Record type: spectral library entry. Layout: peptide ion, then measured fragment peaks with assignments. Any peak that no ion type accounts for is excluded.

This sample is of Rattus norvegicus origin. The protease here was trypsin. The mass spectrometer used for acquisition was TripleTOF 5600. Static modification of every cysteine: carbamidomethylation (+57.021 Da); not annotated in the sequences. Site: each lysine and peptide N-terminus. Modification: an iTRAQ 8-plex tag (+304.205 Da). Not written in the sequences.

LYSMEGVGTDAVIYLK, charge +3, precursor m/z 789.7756
451.3149 : 100.0 <y1>
418.2991 : 71.6 <b1>
581.3568 : 59.8 <b2>
727.4577 : 58.3 <y3>
985.4788 : 49.2 <b6>
564.3953 : 45.3 <y2>
668.3839 : 33.3 <b3>
928.4705 : 29.8 <b5>
799.4253 : 28.8 <b4>
305.2120 : 27.8 <intact tag>
136.0762 : 27.5 <imm. Y>
650.3845 : 23.2 <b3-18>
840.5461 : 19.4 <y4>
104.0535 : 17.2 <imm. M>
1084.5560 : 17.2 <b7>
553.3625 : 13.8 <a2>
1357.6508 : 13.3 <b10>
102.0535 : 12.6 <imm. E>
1056.5658 : 11.6 <a7>
345.1398 : 11.5 <int. GTDA>
939.6105 : 11.1 <y5>
277.1549 : 10.7 <int. IY>
ID confidence: almost certain

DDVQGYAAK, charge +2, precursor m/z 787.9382
535.2521 : 100.0 <b2>
420.2371 : 63.8 <b1>
762.3923 : 34.2 <b4>
634.3229 : 29.7 <b3>
451.3125 : 25.2 <y1>
819.4266 : 22.9 <b5>
982.4655 : 22.9 <b6>
522.3484 : 19.4 <y2>
606.3361 : 16.6 <a3>
593.3900 : 14.0 <y3>
813.4659 : 14.0 <y5>
1124.5256 : 14.0 <b8>
954.4757 : 13.9 <a6>
1053.5197 : 13.8 <b7>
305.2093 : 12.9 <intact tag>
756.4443 : 9.3 <y4>
1040.6102 : 9.3 <y7>
801.4202 : 8.2 <b5-18>
1035.5134 : 7.6 <b7-18>
ID confidence: almost certain